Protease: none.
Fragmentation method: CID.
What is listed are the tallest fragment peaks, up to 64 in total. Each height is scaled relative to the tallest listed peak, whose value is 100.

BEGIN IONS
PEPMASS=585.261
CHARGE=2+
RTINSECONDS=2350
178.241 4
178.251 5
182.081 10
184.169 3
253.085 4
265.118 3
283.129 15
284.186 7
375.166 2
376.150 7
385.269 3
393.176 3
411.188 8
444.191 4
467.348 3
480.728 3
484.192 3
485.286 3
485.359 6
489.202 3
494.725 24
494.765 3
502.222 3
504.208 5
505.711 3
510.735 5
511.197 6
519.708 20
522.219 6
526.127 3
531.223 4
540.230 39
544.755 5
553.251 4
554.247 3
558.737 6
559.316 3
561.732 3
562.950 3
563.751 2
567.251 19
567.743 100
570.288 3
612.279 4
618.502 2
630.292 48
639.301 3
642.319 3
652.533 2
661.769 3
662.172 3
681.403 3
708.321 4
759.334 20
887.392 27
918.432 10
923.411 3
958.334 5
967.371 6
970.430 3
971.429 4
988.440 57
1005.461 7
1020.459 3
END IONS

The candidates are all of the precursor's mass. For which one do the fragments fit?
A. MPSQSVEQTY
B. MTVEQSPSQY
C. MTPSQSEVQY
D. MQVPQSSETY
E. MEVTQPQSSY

(A)

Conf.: 0.99
Matched peaks: y1 = 182.081, y2 = 283.129, y3 = 411.188, y4 = 540.230, y5 = 639.301, b4 = 444.191, b5 = 531.223, b6 = 630.292, b7 = 759.334, b8 = 887.392, b9 = 988.440, y2-H2O = 265.118, y3-H2O = 393.176, y4-H2O = 522.219, y6-H2O = 708.321, y8-H2O = 923.411, y9-H2O = 1020.459, b6-H2O = 612.279, b9-H2O = 970.430, b9-H2O 13C = 971.429